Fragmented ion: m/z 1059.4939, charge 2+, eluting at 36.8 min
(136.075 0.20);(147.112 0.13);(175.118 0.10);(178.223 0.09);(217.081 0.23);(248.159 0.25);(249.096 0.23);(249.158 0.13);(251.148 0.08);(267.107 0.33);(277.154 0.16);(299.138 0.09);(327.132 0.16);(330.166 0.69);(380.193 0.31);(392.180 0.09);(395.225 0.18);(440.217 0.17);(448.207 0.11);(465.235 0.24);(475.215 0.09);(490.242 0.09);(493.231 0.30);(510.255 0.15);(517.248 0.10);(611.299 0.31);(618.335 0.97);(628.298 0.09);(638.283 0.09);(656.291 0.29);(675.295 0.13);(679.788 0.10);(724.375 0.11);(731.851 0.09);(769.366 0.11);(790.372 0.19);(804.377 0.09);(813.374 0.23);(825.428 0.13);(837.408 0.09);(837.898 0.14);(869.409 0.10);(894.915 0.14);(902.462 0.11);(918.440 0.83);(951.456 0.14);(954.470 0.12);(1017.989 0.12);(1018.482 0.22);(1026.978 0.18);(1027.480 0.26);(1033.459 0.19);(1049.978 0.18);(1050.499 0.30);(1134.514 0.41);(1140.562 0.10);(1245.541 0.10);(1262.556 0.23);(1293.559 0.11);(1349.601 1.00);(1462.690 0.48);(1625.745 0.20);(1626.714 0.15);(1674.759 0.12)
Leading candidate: TDLYYLSQTDGAGDWREK 0.99
Mods: none | Error: +1.5 ppm | Cleavages seen: 12 of 17
Interpreted peaks: {"y1 +K": 147.11, "y4 +WRE": 618.34, "y6 +GD": 790.37, "y8 +GA": 918.44, "y9 +D": 1033.46, "y9^2": 517.25, "y10 +T": 1134.51, "y11 +Q": 1262.56, "y12 +S": 1349.60, "y12^2": 675.30, "y13 +L": 1462.69, "y13^2": 731.85, "y14 +Y": 1625.75, "y14^2": 813.37, "y15^2 +Y": 894.92, "y16^2 +L": 951.46, "b2 +TD": 217.08, "b3 +L": 330.17, "b4 +Y": 493.23, "b5 +Y": 656.29, "b6 +L": 769.37, "y11-NH3": 1245.54, "y14-H2O^2": 804.38, "b4-H2O": 475.22, "b5-H2O": 638.28, "a4": 465.24, "a5": 628.30, "precursor-H2O^2": 1050.50, "internal LY-CO": 249.16, "internal LY": 277.15, "internal YY-CO": 299.14, "internal YY": 327.13, "internal DLY": 392.18, "internal LYY": 440.22, "immonium Y": 136.08}

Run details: Sample details: run type: standard. For these spectra the fragmentation method was HCD. Material: synthetic peptides.